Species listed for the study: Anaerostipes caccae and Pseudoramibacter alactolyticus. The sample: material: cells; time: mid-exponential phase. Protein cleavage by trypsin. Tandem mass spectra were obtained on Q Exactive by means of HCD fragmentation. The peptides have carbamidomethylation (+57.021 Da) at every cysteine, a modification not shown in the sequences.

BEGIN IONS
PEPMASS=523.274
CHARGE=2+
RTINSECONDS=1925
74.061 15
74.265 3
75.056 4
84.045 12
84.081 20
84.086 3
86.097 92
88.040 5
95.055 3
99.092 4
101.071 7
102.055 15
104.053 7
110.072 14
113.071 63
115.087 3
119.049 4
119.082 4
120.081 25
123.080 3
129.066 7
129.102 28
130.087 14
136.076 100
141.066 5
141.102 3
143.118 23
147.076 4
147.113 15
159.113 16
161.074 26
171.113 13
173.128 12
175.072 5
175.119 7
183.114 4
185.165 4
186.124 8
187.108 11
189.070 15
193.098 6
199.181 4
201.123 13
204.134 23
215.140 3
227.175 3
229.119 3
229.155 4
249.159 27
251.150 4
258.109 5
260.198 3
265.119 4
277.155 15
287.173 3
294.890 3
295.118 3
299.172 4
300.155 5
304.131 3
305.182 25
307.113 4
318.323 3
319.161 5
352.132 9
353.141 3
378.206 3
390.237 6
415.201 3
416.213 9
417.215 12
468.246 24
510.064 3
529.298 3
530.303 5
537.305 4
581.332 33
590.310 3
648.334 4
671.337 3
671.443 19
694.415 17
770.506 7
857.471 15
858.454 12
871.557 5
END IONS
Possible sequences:
1. GMYILYTGK: 99%
Chemical formula: C49H76N10O13S; Calculated mass: 1044.5314 Da; Intensity explained: 56%; Cleavages seen: 7 of 8; Taxon: Anaerostipes caccae; Order not fixed by the main ion series: G1-M2
Fragment matches: 74.061 = imm. T, 84.081 = imm. K-17, 86.097 = imm. L/I, 104.053 = imm. M, 129.102 = y1-18, 130.087 = y1-17, 136.076 = imm. Y, 147.113 = y1, 161.074 = a2, 186.124 = y2-18, 187.108 = y2-17, 189.070 = b2, 199.181 = internal IL-28, 204.134 = y2, 227.175 = internal IL, 249.159 = internal YI-28, 265.119 = internal YT, 277.155 = internal YI, 287.173 = y3-18, 305.182 = y3, 352.132 = b3, 378.206 = internal LYT, 390.237 = internal YIL, 468.246 = y4, 581.332 = y5, 694.415 = y6, 857.471 = y7